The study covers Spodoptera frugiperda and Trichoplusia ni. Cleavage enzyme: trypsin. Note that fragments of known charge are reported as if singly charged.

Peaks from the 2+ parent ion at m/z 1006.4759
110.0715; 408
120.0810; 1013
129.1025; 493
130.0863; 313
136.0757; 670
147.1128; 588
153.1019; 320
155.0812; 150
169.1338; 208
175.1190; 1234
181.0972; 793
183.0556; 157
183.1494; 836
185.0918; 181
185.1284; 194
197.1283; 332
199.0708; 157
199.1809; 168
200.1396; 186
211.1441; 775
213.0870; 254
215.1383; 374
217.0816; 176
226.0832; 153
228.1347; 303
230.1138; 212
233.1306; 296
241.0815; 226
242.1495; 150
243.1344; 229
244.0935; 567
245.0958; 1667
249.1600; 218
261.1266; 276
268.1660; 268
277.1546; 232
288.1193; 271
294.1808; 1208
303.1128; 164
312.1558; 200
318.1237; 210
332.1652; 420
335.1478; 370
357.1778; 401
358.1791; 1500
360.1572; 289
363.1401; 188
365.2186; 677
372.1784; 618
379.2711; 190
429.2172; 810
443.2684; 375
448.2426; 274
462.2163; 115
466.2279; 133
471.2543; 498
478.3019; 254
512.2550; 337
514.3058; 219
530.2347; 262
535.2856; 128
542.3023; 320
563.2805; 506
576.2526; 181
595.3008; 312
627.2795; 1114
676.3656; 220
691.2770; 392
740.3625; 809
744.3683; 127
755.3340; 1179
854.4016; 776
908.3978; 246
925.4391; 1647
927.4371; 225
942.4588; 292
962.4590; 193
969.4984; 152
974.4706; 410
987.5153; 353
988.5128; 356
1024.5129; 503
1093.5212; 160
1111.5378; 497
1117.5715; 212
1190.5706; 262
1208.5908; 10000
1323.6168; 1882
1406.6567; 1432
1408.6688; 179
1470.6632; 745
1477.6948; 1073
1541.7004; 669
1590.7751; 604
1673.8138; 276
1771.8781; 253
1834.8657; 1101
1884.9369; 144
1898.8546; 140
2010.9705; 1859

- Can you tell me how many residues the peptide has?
  Number of residues: 17.

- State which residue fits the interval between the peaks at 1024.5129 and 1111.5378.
  Delta = 87.0249; match: serine (S) (residue mass 87.0320).

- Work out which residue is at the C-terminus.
  Arginine, written R.

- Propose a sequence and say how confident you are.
  1. IPM(ox)LAM(ox)DPSVAVC(cam)FLC(cam)R [0.99]

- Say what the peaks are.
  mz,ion
1208.5908,y10
1323.6168,y11
245.0958,int PM(ox)
925.4391,y7
358.1791,b3
1406.6567,y12-CH4SO
175.1190,y1
294.1808,b3-CH4SO
755.3340,y5
1834.8657,y16-CH4SO
1477.6948,y13-CH4SO
120.0810,immonium F
183.1494,a2
429.2172,int PM(ox)LA
740.3625,b7-CH4SO
854.4016,y6
211.1441,b2
1470.6632,y12
1541.7004,y13
1590.7751,y14-CH4SO
1024.5129,y8
1111.5378,y9
332.1652,int M(ox)LA
691.2770,int PM(ox)LAM(ox)D
335.1478,y2
542.3023,b5
595.3008,y4
233.1306,int M(ox)L-CO
261.1266,int M(ox)L
1190.5706,y10-H2O
213.0870,int DP
478.3019,b5-CH4SO
514.3058,a5
318.1237,y2-NH3
185.1284,int LA
185.0918,int PS
576.2526,int PM(ox)LAM(ox)
1093.5212,y9-H2O
1898.8546,y16

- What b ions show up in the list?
  b2, b3 and b5.

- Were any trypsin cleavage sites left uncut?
  The peptide contains none.